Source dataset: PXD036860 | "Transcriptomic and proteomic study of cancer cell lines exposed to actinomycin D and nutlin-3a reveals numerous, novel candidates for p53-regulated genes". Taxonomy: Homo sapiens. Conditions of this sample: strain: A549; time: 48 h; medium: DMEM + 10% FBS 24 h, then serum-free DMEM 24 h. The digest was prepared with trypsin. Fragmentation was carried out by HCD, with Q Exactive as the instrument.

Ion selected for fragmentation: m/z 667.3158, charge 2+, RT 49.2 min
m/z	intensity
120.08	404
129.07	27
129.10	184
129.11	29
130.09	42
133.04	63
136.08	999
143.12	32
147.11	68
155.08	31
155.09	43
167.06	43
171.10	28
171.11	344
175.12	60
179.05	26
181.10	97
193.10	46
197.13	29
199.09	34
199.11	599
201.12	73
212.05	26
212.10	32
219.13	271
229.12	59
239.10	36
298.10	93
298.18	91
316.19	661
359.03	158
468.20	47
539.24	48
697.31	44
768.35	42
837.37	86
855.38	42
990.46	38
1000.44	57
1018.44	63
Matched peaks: y(2) at 219.13 | y(3) at 316.19 | b(2) at 298.10 | b(4) at 468.20 | b(5) at 539.24 | b(7) at 697.31 | b(8) at 768.35 | b(9) at 855.38 | b(10) at 1018.44 | y(2)-H2O at 201.12 | y(3)-H2O at 298.18 | b(9)-H2O at 837.37 | b(10)-H2O at 1000.44 | internal GI-CO at 143.12 | internal GI at 171.11 | internal PT-H2O at 181.10 | internal PT at 199.11 | immonium C(cam) at 133.04 | immonium Y at 136.08
Top hit: HC[Carbamidomethyl]GIASAASYPTV 99%
Mass error: +2.9 ppm
Matched intensity: 72%
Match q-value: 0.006
Species: Homo sapiens
Measured neutral mass: 1332.617 Da
Termini: one end was not made by the enzyme